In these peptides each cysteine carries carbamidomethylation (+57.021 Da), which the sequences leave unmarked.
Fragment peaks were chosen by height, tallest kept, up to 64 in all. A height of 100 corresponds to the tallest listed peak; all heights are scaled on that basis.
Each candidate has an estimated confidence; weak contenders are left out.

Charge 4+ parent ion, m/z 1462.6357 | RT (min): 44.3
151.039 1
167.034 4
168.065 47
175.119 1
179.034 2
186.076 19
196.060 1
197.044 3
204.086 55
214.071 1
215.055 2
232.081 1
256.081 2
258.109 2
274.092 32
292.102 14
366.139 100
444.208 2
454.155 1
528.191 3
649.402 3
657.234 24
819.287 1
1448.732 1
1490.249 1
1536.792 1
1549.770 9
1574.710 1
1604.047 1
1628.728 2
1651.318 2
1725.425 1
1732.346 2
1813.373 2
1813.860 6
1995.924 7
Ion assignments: none
Putative IDs: no reliable match

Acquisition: Sample details: material: plasma. Protease: trypsin. Method used for fragmentation: HCD.